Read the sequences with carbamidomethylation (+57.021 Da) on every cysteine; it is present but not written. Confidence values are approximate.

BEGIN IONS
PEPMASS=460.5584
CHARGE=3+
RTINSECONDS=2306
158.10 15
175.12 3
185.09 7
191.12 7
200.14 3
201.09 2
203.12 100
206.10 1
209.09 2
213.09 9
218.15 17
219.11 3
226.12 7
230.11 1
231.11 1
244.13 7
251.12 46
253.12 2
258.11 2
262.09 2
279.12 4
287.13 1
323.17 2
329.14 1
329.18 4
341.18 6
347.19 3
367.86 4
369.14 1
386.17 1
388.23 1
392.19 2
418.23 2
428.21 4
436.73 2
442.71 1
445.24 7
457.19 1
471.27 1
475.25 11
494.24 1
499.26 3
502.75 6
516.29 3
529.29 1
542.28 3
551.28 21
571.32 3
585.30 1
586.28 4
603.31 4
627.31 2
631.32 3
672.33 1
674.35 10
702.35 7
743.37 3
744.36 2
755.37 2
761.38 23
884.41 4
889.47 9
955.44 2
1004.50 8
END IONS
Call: FMPDKSAQGAEAK
Probability: 0.99
Modifications: none
Calculated mass: 1378.6551 Da
Intensity explained: 56%
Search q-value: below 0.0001
Taxon: Ruegeria pomeroyi
Precursor neutral mass: 1378.653 Da
Residues whose order the peaks leave open: F1-M2, A12-K13
What each peak is: 251.12 = a2+ | 761.38 = y8+ | 551.28 = y11++ | 218.15 = y2+ | 475.25 = y5+ | 674.35 = y7+ | 213.09 = int(PD) | 889.47 = y9+ | 1004.50 = y10+ | 185.09 = int(PD-CO) | 445.24 = y9++ | 244.13 = int(DK) | 341.18 = int(PDK) | 502.75 = y10++ | 279.12 = b2+ | 367.86 = y11+++ | 603.31 = y6+ | 586.28 = y6-NH3+ | 428.21 = int(PDKS) | 329.18 = y3-H2O+ | 347.19 = y3+ | 542.28 = y11-H2O++ | 743.37 = y8-H2O+ | 200.14 = y2-H2O+ | 627.31 = int(PDKSAQ) | 436.73 = y9-NH3++ | 418.23 = y4+ | 201.09 = int(AE) | 258.11 = int(GAE) | 585.30 = y6-H2O+ | 329.14 = int(GAEA) | 287.13 = int(SAQ) | 386.17 = int(QGAE) | 494.24 = y10-NH3++

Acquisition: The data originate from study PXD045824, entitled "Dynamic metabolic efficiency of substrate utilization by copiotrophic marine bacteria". The study covers Alteromonas macleodii and Ruegeria pomeroyi DSS-3. The sample: strain: DSS-3; material: cells; medium: acetate. For digestion, trypsin was used. Instrument used: Orbitrap Fusion.